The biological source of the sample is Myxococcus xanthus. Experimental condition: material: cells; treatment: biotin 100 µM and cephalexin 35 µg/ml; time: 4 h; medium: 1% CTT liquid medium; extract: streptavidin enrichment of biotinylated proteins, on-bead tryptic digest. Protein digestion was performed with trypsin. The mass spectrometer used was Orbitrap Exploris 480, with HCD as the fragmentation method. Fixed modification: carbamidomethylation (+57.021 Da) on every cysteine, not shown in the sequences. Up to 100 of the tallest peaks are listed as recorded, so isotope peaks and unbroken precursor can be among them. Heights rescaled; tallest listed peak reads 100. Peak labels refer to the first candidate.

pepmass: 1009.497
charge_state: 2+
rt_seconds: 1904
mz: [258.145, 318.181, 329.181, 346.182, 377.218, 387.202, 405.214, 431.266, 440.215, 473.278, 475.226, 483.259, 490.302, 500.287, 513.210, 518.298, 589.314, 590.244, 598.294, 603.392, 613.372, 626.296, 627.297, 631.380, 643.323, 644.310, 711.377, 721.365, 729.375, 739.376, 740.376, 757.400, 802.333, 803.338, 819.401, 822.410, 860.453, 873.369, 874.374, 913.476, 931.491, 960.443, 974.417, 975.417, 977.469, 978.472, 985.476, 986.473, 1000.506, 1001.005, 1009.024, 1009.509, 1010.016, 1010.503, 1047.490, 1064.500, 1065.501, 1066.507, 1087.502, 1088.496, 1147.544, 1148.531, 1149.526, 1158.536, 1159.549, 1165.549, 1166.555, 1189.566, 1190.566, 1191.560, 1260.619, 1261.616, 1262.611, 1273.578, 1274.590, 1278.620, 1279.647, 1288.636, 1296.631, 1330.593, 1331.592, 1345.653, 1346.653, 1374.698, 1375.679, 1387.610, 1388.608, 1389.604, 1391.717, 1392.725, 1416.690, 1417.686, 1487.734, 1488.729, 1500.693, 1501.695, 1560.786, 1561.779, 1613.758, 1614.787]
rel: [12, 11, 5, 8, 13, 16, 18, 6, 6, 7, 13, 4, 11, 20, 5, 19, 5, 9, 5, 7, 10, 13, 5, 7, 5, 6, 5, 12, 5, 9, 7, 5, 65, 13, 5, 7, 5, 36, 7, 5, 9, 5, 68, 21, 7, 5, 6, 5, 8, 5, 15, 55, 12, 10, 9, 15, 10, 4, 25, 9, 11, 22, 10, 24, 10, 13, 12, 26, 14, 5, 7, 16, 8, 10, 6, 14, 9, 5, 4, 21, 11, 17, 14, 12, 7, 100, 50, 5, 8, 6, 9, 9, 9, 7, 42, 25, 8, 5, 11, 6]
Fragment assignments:
346.182  y3
475.226  y4
802.333  y7
873.369  y8
974.417  y9
1087.502  y10
1158.536  y11
1273.578  y12
1330.593  y13
1387.610  y14
1500.693  y15
1613.758  y16
258.145  b3
405.214  b4
518.298  b5
631.380  b6
860.453  b9
931.491  b10
387.202  b4-H2O
500.287  b5-H2O
613.372  b6-H2O
913.476  b10-H2O
377.218  a4
490.302  a5
318.181  int. LGF
431.266  int. LGFL
803.338  y7+i
874.374  y8+i
975.417  y9+i
1088.496  y10+i
1159.549  y11+i
1274.590  y12+i
1331.592  y13+i
1388.608  y14+i
1389.604  y14+2i
1501.695  y15+i
Sequence: SLGFLLGGDAITAPDDEGNR (very strong, 99%)
Chemical formula: C86H136N24O32
Calculated mass: 2016.9752 Da
Observed mass: 2016.979 Da
Probable co-eluting peptide: ITDSLAAGVGFYTPFGASSR [z=2] - y7 721.365, b8 729.375, y8 822.410, y9 985.476, y11 1189.566, y12 1288.636, y13 1345.653, y14 1416.690, y15 1487.734